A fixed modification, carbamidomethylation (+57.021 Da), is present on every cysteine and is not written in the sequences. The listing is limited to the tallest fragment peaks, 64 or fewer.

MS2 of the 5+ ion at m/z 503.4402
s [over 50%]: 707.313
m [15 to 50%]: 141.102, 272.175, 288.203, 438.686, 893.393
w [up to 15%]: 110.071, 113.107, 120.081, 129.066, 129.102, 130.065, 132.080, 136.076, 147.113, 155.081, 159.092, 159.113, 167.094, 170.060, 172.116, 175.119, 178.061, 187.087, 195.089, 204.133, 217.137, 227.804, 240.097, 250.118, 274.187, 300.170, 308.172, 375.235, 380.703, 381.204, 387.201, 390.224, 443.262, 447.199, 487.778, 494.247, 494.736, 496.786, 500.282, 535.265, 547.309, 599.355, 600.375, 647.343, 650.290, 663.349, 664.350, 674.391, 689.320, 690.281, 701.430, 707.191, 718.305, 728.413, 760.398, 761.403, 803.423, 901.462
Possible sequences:
- SVGHIFEMDDHDAQKEEEIRK	60%
Peaks accounted for:
* 110.071 = immonium H
* 120.081 = immonium F
* 129.102 = y1-H2O
* 147.113 = y1
* 159.113 = a2
* 674.391 = y5
* 803.423 = y6
Likely also present: IWGDCTVR [z=2] - y1 175.119, y2 274.187, b2 300.170, y3 375.235, y4 535.265, y5 650.290, y6 707.313, y7 893.393

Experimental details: This one is from Mus musculus. For digestion, trypsin was used. Spectra from Orbitrap Exploris 480, fragmentation method HCD.